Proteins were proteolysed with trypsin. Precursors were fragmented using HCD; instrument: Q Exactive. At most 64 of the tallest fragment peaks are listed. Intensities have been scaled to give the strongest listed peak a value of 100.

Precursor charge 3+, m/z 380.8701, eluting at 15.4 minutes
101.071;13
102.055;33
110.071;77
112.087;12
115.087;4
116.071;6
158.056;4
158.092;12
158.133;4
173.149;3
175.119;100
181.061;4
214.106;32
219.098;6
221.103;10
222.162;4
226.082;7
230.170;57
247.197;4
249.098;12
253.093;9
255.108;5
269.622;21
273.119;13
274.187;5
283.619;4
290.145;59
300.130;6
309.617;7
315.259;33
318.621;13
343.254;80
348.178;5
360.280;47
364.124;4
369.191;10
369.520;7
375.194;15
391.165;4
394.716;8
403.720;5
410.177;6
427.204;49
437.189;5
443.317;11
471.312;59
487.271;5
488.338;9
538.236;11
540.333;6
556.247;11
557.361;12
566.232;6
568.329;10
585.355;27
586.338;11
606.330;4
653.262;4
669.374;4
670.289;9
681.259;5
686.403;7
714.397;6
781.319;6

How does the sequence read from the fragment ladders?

Neutral mass 1139.588 Da (precursor m/z 380.8701, 3+).

y ladder as read from the C-terminus, with water plus a proton (19.018) as the base:
y1 175.119: +156.101 = R
y2 290.145: +115.026 = D
y3 427.204: +137.059 = H
y4 556.247: +129.043 = E
y5 670.289: +114.042 = N
The last y ion falls 470.31 short of MH+, which corresponds to a gap (could be L/I + Q, after taking off the terminal +229.16, in either order)

Stepping through the b ions from the N-terminus, beginning from a proton (1.007):
b1 343.254: +342.247 = L/I with the terminal +229.16
b2 471.312: +128.058 = Q
b3 585.355: +114.043 = N
b4 714.397: +129.042 = E
Last b ion to whole peptide (MH+, less water): 408.19 = a gap that this step does not resolve

The match is [+229.1629]-LQNEHDR (calculated mass 1139.589 Da). The ladders do not distinguish L from I.

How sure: 0.99
Fragment matches:
- y(1), 175.119
- b(1), 343.254
- imm. H, 110.071
- b(2), 471.312
- y(2), 290.145
- intact tag, 230.170
- y(3), 427.204
- a(1), 315.259
- imm. E, 102.055
- y(3)(2+), 214.106
- b(3), 585.355
- y(4)-18(2+), 269.622
- p-17(3+), 375.194
- imm. Q, 101.071
- y(2)-17, 273.119
- a(3), 557.361
- y(1)-17, 158.092
- imm. R-17, 112.087
- y(4)-18, 538.236
- y(4), 556.247
- a(2), 443.317
- b(3)-17, 568.329
- int(HD), 253.093
- y(5), 670.289
- a(4), 686.403
- b(4), 714.397
- y(6)-17, 781.319
- y(3)-17, 410.177
- y(5)-17, 653.262
- y(6)-17(2+), 391.165